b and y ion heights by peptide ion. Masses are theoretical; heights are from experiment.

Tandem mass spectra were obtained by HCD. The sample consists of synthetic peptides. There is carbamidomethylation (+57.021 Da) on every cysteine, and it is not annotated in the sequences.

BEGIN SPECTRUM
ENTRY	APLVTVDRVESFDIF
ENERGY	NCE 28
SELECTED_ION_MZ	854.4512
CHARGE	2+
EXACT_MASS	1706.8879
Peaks
m/z:166.0863 i:7 ann:y1
m/z:169.0972 i:13 ann:b2
m/z:279.1703 i:13 ann:y2
m/z:282.1812 i:25 ann:b3
m/z:381.2496 i:19 ann:b4
m/z:394.1973 i:1 ann:y3
m/z:426.7505 i:1 ann:b8^2
m/z:476.2847 i:1 ann:b9^2
m/z:482.2973 i:5 ann:b5
m/z:540.8060 i:4 ann:b10^2
m/z:564.2720 i:1 ann:y9^2
m/z:581.3657 i:2 ann:b6
m/z:584.3220 i:5 ann:b11^2
m/z:628.2977 i:1 ann:y5
m/z:657.8563 i:2 ann:b12^2
m/z:696.3926 i:2 ann:b7
m/z:715.3698 i:100 ann:b13^2
m/z:757.3403 i:1 ann:y6
m/z:771.9117 i:9 ann:b14^2
m/z:818.9327 i:1 ann:y14^2
m/z:852.4938 i:3 ann:b8
m/z:951.5622 i:8 ann:b9
m/z:1012.5098 i:2 ann:y8
m/z:1080.6047 i:16 ann:b10
m/z:1127.5367 i:7 ann:y9
m/z:1167.6368 i:6 ann:b11
m/z:1226.6052 i:7 ann:y10
m/z:1314.7052 i:7 ann:b12
m/z:1327.6528 i:24 ann:y11
m/z:1426.7213 i:8 ann:y12
m/z:1429.7322 i:32 ann:b13
m/z:1539.8053 i:4 ann:y13
m/z:1542.8163 i:2 ann:b14
END SPECTRUM

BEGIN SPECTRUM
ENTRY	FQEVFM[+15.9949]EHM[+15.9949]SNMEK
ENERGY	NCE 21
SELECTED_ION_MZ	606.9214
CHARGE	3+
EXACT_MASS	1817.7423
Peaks
m/z:147.1128 i:1 ann:y1
m/z:276.1343 i:33 ann:b2
m/z:405.1768 i:6 ann:b3
m/z:504.2453 i:2 ann:b4
m/z:532.7289 i:1 ann:b8^2
m/z:584.7252 i:4 ann:y9^2
m/z:651.3137 i:1 ann:b5
m/z:658.2594 i:15 ann:y10^2
m/z:707.7936 i:21 ann:y11^2
m/z:755.3062 i:1 ann:y6
m/z:772.3044 i:100 ann:b12^2
m/z:772.3149 i:100 ann:y12^2
m/z:836.3442 i:7 ann:y13^2
END SPECTRUM

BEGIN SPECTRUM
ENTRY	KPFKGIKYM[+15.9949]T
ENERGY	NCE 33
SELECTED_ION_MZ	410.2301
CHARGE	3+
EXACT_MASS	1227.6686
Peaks
m/z:120.0655 i:100 ann:y1
m/z:226.1550 i:36 ann:b2
m/z:267.1009 i:28 ann:y2
m/z:336.2156 i:6 ann:b6^2
m/z:373.2234 i:82 ann:b3
m/z:400.2631 i:6 ann:b7^2
m/z:428.7335 i:31 ann:y7^2
m/z:430.1642 i:27 ann:y3
m/z:481.7947 i:11 ann:b8^2
m/z:501.3184 i:11 ann:b4
m/z:502.2677 i:21 ann:y8^2
m/z:550.7941 i:72 ann:y9^2
m/z:555.3124 i:6 ann:b9^2
m/z:558.2592 i:65 ann:y4
m/z:558.3398 i:5 ann:b5
m/z:728.3647 i:77 ann:y6
m/z:799.5189 i:3 ann:b7
m/z:856.4597 i:53 ann:y7
m/z:1003.5281 i:18 ann:y8
END SPECTRUM

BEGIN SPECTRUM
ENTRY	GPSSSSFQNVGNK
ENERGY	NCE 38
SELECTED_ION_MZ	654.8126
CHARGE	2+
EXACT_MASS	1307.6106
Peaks
m/z:147.1128 i:34 ann:y1
m/z:155.0815 i:100 ann:b2
m/z:242.1135 i:46 ann:b3
m/z:261.1557 i:21 ann:y2
m/z:318.1772 i:83 ann:y3
m/z:329.1456 i:7 ann:b4
m/z:417.2456 i:42 ann:y4
m/z:531.2885 i:52 ann:y5
m/z:659.3471 i:29 ann:y6
m/z:806.4155 i:30 ann:y7
m/z:893.4476 i:38 ann:y8
m/z:980.4796 i:41 ann:y9
m/z:1067.5116 i:30 ann:y10
m/z:1154.5437 i:36 ann:y11
END SPECTRUM

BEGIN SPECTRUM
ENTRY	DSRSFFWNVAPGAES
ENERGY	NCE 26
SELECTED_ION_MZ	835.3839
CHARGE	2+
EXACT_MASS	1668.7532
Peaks
m/z:106.0499 i:1 ann:y1
m/z:203.0663 i:1 ann:b2
m/z:235.0925 i:2 ann:y2
m/z:306.1296 i:1 ann:y3
m/z:359.1674 i:1 ann:b3
m/z:363.1510 i:1 ann:y4
m/z:460.2038 i:100 ann:y5
m/z:520.7328 i:3 ann:b8^2
m/z:531.2409 i:25 ann:y6
m/z:570.2671 i:5 ann:b9^2
m/z:593.2678 i:2 ann:b5
m/z:605.7856 i:3 ann:b10^2
m/z:630.3093 i:1 ann:y7
m/z:654.3120 i:1 ann:b11^2
m/z:682.8228 i:1 ann:b12^2
m/z:718.3413 i:2 ann:b13^2
m/z:740.3362 i:4 ann:b6
m/z:744.3522 i:1 ann:y8
m/z:926.4155 i:6 ann:b7
m/z:930.4316 i:1 ann:y9
m/z:1040.4585 i:5 ann:b8
m/z:1139.5269 i:20 ann:b9
m/z:1210.5640 i:72 ann:b10
m/z:1364.6382 i:1 ann:b12
m/z:1435.6753 i:3 ann:b13
END SPECTRUM